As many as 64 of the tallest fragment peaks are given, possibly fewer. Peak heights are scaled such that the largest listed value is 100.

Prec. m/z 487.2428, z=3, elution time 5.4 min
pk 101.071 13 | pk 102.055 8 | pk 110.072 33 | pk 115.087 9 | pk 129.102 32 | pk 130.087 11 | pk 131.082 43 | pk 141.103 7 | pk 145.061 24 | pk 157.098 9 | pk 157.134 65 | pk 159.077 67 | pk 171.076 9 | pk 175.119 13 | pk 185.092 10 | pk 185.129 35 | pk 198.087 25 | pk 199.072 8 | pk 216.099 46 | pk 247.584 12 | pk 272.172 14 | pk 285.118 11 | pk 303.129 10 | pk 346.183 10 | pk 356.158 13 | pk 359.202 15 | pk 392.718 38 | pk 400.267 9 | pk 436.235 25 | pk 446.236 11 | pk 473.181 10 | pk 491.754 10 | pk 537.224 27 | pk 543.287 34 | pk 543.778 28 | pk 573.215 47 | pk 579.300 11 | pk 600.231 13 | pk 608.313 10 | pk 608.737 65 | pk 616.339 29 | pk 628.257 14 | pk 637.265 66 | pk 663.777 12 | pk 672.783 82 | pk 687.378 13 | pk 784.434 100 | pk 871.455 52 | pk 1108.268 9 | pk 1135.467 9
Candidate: TGSGASQSPASEKPR
Reliability: secure
Mods: none | Chemical formula: C58H98N20O24 | Mass error: +0.2 ppm | Share of listed intensity explained: 45% | Cleavages seen: 10 of 14 | Source protein: DUF2071 domain-containing protein (MXAN_2622, Q1D932) | Location: 240-254 | Precursor neutral mass: 1458.707 Da | Order taken from the database: T1-G2, S3-G4, S6-Q7, S11-E12
What each peak is: 175.119: y(1), 272.172: y(2), 400.267: y(3), 616.339: y(5), 687.378: y(6), 784.434: y(7), 392.718: y(7)++, 871.455: y(8), 436.235: y(8)++, 543.778: y(10)++, 579.300: y(11)++, 159.077: b(2), 303.129: b(4), 491.754: y(9)-NH3++, 285.118: b(4)-H2O, 356.158: b(5)-H2O, 131.082: a(2), 198.087: SGA-H2O internal, 216.099: SGA internal, 101.071: Q immonium, 102.055: E immonium

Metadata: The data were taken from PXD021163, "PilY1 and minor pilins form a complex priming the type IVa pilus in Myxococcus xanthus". Sample from Myxococcus xanthus DK 1622. The sample: strain: DK1622 derivative. Digestion: trypsin. Acquisition instrument: Q Exactive.